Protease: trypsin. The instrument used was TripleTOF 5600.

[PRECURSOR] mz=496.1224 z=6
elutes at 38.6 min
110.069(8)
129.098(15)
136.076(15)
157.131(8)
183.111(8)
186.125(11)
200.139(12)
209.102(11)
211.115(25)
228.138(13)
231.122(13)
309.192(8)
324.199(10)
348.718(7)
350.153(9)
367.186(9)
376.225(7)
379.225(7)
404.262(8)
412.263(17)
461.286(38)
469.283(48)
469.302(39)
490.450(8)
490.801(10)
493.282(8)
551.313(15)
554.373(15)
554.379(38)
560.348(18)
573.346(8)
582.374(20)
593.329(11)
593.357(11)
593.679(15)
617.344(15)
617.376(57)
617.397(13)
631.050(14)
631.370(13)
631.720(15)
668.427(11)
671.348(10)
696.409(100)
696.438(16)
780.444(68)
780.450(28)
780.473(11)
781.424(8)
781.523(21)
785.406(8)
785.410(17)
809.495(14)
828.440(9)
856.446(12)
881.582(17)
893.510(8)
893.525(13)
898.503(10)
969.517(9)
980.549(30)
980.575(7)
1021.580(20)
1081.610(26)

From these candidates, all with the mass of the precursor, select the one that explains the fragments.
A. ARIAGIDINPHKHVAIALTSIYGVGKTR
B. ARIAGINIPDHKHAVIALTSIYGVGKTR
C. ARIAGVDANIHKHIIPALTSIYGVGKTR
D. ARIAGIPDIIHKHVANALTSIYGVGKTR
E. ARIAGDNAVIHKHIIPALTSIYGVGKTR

Answer: B
The matched b and y ions number 14 for A, 17 for B, 12 for C, 13 for D and 12 for E.

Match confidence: 99%
Ion assignments: 404.262 [y3], 461.286 [y4], 560.348 [y5], 617.376 [y6], 309.192 [y6^2], 780.444 [y7], 893.525 [y8], 980.549 [y9], 1081.610 [y10], 412.263 [b4], 469.283 [b5], 582.374 [b6], 696.409 [b7], 348.718 [b7^2], 809.495 [b8], 1021.580 [b10], 631.050 [b18^3], 211.115 [b2-NH3], 324.199 [b3-NH3], 554.379 [a6], 668.427 [a7], 493.282 [prec-NH3^6], 186.125 [internal GK], 110.069 [imm H], 136.076 [imm Y]